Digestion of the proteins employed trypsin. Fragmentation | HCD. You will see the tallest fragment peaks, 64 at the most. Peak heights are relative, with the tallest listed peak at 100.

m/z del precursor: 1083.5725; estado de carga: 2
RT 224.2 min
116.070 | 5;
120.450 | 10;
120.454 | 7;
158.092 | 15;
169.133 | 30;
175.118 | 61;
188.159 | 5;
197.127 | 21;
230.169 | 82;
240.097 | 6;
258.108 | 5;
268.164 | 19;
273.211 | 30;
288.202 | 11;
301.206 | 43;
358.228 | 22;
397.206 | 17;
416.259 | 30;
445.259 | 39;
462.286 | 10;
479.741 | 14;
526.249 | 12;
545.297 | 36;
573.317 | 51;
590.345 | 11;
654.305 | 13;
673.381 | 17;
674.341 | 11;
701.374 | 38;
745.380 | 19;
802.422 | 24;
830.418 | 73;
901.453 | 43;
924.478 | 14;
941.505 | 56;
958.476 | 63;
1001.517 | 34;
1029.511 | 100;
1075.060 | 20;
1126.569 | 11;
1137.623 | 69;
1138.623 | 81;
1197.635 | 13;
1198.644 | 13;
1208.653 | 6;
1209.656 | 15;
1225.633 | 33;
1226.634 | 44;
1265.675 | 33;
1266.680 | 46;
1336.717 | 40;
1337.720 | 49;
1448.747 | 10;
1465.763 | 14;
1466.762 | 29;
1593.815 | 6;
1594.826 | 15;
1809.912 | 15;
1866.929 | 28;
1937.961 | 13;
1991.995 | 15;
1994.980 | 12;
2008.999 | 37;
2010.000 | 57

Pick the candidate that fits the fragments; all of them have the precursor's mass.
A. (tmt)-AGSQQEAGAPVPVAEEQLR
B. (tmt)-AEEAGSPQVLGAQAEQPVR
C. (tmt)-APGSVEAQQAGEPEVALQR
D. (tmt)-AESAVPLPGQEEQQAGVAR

Answer: A
How many b and y ions does each candidate match? 24 for A, 3 for B, 7 for C and 3 for D.

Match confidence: 99%
Annotated peaks: y1-NH3+ (158.09) | internal-PV-CO (169.13) | y1+ (175.12) | internal-PV (197.13) | tag ion (230.17) | internal-QE-H2O (240.10) | internal-QE (258.11) | internal-APV (268.16) | a1+ (273.21) | y2+ (288.20) | b1+ (301.21) | b2+ (358.23) | internal-PVAE (397.21) | y3+ (416.26) | b3+ (445.26) | internal-PVAEE (526.25) | y4+ (545.30) | b4+ (573.32) | internal-PVAEEQ (654.31) | a5+ (673.38) | y5+ (674.34) | b5+ (701.37) | y6+ (745.38) | a6+ (802.42) | b6+ (830.42) | b7+ (901.45) | y8-NH3+ (924.48) | y8+ (941.51) | b8+ (958.48) | a9+ (1001.52) | b9+ (1029.51) | parent-NH3++ (1075.06) | b10+ (1126.57) | y10+ (1137.62) | y10+ isotope (1138.62) | a11+ (1197.64) | a11+ isotope (1198.64) | y11+ (1208.65) | b11+ (1225.63) | b11+ isotope (1226.63) | y12+ (1265.68) | y12+ isotope (1266.68) | y13+ (1336.72) | y13+ isotope (1337.72) | y14+ (1465.76) | y15+ (1593.82)